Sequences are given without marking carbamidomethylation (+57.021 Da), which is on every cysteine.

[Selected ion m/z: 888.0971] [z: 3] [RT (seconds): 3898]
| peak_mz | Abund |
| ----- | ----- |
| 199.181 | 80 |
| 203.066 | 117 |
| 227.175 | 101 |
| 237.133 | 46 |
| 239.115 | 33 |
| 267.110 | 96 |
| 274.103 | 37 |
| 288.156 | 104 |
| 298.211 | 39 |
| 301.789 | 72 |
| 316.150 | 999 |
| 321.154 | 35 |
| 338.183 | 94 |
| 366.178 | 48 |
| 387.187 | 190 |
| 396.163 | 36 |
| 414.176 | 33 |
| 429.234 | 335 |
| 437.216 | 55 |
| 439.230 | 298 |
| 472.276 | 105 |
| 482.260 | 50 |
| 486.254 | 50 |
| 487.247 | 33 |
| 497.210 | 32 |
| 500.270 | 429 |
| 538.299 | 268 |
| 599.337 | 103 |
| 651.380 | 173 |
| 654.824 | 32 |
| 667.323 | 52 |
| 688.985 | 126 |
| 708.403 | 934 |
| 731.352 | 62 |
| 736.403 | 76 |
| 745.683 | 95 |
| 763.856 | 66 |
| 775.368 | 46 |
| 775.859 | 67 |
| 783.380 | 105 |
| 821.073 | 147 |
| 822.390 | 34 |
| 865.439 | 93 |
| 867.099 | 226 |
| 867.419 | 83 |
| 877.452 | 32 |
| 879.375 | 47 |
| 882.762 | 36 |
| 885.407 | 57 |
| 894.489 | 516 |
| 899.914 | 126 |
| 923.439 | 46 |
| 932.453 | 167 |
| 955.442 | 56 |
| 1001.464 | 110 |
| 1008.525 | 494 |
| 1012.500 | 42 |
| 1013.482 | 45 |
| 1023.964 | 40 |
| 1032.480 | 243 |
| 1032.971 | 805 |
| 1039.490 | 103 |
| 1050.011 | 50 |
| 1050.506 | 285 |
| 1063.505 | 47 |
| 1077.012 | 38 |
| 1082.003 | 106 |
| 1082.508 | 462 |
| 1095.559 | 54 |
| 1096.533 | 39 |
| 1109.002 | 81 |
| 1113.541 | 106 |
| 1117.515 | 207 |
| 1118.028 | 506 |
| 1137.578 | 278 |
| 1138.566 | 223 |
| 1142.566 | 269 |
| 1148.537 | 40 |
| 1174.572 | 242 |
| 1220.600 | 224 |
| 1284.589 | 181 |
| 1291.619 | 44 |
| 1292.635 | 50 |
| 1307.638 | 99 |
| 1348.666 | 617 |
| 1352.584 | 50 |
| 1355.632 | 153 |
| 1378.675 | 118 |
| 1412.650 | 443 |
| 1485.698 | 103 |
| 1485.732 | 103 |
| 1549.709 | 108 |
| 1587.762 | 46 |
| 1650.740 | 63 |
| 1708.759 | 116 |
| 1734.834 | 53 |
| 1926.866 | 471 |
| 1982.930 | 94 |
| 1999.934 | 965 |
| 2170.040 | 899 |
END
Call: SDILAVHEFTHGAM[Oxidation]ENWGLVTYR, 99%
Modifications: oxidation on M14
Error: +1.8 ppm
Matched intensity: 66%
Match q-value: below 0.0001
Annotated peaks: b(3) 316.15 | y(17)-CH4SO 1999.93 | y(6) 708.40 | y(19)-CH4SO 2170.04 | y(12)-CH4SO 1348.67 | y(7) 894.49 | y(8) 1008.53 | y(16) 1926.87 | y(12) 1412.65 | b(5) 500.27 | b(4) 429.23 | y(3) 439.23 | y(9) 1137.58 | y(4) 538.30 | y(17)^2 1032.48 | y(10)-CH4SO 1220.60 | y(19)^2 1117.52 | y(10) 1284.59 | y(5) 651.38 | y(11) 1355.63 | b(13) 1378.68 | b(2) 203.07 | y(13) 1549.71 | b(10) 1113.54 | y(18)^2 1082.00 | a(5) 472.28 | a(3) 288.16 | b(6) 599.34 | internal IL 227.18 | b(12) 1307.64 | internal HE 267.11 | y(2) 338.18 | b(8) 865.44 | y(19)-NH3^2 1109.00 | internal IL-CO 199.18 | b(7) 736.40 | y(14) 1650.74 | y(16)-NH3^2 955.44 | internal AVHE 437.22 | b(10)-H2O 1095.56 | y(18)-CH4SO^2 1050.01 | b(5)-H2O 482.26 | internal VHE 366.18 | internal VH 237.13 | y(13)^2 775.37 | b(9) 1012.50 | y(17)-NH3^2 1023.96 | internal ILA 298.21 | internal HEF-H2O 396.16 | y(2)-NH3 321.15 | internal HEF 414.18 | internal TH 239.12 | y(7)-NH3 877.45

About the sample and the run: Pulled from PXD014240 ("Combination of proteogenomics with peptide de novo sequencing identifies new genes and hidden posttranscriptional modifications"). Taxonomy: Sordaria macrospora. The sample: strain: R19027 (wild type); genotype: wild type; genome: PRJNA391581; material: mycelium; time: 7 days; medium: BMM liquid medium; method: trypsin digestion, pH 8. Digest: trypsin.